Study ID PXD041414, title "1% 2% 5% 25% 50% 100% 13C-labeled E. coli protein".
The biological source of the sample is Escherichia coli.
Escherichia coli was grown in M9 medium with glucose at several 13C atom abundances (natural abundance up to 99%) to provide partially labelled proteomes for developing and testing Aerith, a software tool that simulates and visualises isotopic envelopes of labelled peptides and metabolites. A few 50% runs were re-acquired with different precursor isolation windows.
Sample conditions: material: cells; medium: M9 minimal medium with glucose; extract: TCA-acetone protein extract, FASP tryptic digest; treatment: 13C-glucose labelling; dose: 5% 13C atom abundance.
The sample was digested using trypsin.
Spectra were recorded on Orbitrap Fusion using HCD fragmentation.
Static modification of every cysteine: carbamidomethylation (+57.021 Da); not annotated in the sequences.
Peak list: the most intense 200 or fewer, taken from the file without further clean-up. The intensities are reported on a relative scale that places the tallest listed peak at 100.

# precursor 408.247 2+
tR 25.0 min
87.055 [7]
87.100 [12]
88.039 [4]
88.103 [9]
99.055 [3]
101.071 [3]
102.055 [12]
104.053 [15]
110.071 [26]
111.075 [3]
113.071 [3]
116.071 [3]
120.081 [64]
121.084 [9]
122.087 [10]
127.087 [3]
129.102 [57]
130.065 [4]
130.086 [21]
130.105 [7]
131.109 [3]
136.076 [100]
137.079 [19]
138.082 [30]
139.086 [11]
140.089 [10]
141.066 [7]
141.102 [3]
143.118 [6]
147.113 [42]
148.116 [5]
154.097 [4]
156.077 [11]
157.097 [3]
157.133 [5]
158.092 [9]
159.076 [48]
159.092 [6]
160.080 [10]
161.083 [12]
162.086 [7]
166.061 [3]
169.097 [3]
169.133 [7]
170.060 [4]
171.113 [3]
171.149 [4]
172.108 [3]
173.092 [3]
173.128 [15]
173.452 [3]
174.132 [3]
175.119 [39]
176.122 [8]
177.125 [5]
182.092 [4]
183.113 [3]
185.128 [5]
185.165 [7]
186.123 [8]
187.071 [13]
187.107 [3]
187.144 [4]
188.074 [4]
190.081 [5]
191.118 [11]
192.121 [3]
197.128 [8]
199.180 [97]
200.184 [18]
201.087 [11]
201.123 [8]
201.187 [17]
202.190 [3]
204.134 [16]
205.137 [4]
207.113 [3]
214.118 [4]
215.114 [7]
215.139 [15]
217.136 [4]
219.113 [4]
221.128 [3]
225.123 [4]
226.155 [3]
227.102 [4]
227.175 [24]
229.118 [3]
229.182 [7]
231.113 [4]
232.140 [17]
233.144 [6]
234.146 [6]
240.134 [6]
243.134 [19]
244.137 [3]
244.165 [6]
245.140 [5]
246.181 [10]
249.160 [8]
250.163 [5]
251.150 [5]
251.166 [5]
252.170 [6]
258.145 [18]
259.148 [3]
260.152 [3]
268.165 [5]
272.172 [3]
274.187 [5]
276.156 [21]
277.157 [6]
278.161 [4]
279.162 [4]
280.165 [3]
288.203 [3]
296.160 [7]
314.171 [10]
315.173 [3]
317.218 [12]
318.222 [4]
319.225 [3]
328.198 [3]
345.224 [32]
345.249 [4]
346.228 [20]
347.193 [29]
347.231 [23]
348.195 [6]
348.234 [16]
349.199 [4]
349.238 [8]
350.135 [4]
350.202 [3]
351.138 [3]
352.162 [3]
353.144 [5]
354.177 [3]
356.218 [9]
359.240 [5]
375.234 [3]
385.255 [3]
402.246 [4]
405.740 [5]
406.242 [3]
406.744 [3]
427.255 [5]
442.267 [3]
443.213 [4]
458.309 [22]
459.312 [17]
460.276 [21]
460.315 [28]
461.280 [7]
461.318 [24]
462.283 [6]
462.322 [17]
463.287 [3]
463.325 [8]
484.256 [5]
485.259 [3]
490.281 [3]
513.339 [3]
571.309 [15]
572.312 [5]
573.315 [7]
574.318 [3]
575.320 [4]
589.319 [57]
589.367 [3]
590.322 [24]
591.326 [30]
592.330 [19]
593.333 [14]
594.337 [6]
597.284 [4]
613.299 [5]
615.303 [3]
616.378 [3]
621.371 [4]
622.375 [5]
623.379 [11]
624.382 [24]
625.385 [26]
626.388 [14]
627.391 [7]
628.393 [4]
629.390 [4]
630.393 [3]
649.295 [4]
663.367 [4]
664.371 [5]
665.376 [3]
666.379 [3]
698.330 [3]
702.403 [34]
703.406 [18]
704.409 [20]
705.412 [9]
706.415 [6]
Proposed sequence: LLELAEK (probable, 95%)
Modifications: none; Formula: C37H66N8O12; Calculated mass: 814.4800 Da; Cleavages seen: 6 of 6; Neutral mass: 814.479 Da
Matched peaks: [(199.18, "a2+"), (589.32, "y5+"), (129.10, "y1-H2O+"), (147.11, "y1+"), (702.40, "y6+"), (347.19, "y3+"), (590.32, "y5+ isotope"), (227.18, "b2+"), (276.16, "y2+"), (460.28, "y4+"), (130.09, "y1-NH3+"), (258.15, "y2-H2O+"), (703.41, "y6+ isotope"), (200.18, "a2+ isotope"), (571.31, "y5-H2O+"), (102.06, "immonium E"), (314.17, "int ELA"), (356.22, "b3+"), (130.11, "y1-H2O+ isotope"), (461.28, "y4+ isotope"), (296.16, "int ELA-H2O"), (277.16, "y2+ isotope"), (348.20, "y3+ isotope"), (572.31, "y5-H2O+ isotope"), (148.12, "y1+ isotope"), (427.26, "int LELA"), (443.21, "int ELAE"), (259.15, "y2-H2O+ isotope"), (442.27, "y4-H2O+"), (315.17, "int ELA isotope")]